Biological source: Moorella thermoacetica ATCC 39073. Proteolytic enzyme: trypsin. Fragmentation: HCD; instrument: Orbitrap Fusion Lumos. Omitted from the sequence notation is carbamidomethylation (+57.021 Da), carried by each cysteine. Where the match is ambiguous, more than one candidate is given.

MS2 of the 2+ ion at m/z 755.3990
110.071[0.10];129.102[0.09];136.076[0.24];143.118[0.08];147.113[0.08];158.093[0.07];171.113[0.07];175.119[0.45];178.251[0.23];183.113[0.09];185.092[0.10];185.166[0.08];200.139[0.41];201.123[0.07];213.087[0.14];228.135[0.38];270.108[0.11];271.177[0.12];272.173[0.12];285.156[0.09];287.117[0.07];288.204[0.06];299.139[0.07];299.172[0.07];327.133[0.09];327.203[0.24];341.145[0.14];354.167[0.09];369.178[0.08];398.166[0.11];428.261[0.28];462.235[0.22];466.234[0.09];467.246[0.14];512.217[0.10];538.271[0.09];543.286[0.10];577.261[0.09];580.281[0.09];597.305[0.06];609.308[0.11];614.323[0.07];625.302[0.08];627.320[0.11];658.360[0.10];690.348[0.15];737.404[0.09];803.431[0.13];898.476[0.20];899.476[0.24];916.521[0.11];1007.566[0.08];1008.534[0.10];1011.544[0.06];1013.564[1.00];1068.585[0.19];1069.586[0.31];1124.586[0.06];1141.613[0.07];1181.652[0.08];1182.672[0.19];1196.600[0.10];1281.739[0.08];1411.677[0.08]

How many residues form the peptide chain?
A total of 14 residues.

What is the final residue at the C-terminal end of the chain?
Arginine (R).

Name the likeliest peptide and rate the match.
VGPDQPLLLDATDR
Reliability: 0.99
Other possibilities: none

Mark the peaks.
a2	129.10
y1-NH3	158.09
y1	175.12
internal-GPD	270.11
internal-PDQ	341.15
b4	369.18
internal-GPDQ	398.17
y4	462.24
y5	577.26
y6	690.35
y7	803.43
y8-NH3	899.48
y8	916.52
y9	1013.56
y10-NH3	1124.59
y10	1141.61